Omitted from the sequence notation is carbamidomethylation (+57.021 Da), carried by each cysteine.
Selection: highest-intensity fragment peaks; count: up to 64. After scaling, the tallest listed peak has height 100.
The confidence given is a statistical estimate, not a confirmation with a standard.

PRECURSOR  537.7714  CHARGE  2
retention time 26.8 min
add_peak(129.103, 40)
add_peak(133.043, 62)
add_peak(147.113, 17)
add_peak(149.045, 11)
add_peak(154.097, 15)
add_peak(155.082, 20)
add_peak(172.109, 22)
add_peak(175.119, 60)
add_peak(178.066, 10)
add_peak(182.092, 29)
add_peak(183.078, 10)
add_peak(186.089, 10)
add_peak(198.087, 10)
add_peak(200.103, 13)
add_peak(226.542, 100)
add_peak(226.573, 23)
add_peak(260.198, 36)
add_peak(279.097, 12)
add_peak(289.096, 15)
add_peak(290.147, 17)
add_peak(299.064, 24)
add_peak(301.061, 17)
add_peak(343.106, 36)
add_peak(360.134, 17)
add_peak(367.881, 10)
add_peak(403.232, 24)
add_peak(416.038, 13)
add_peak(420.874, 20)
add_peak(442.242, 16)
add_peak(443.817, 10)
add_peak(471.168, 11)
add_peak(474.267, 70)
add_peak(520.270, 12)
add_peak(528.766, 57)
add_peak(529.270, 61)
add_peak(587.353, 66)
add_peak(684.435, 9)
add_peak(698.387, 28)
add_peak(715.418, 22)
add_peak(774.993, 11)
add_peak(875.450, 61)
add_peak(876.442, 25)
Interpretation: QACQLALDR
Posterior probability: 99%
Competing matches: none in contention
Chemical formula: C43H75N15O15S; Calculated mass: 1073.5288 Da; Mass error: -0.5 ppm; Share of listed intensity explained: 59%; Cleavages seen: 7 of 8; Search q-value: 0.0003; Measured neutral mass: 1073.528 Da
Peak labels: immonium C(cam) at 133.04, a2 at 172.11, y1 at 175.12, b2-H2O at 182.09, b2-NH3 at 183.08, b2 at 200.10, internal CQ at 289.10, y2 at 290.15, b3-NH3 at 343.11, b3 at 360.13, y3 at 403.23, b4-NH3 at 471.17, y4 at 474.27, precursor-H2O++ at 528.77, precursor-H2O++ 13C at 529.27, y5 at 587.35, y6-NH3 at 698.39, y6 at 715.42, y7 at 875.45

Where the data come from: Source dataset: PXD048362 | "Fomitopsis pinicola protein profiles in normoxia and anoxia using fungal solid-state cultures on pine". Species: Fomitopsis pinicola. Protease for the digest: trypsin. The measurements were made on Orbitrap Exploris 480.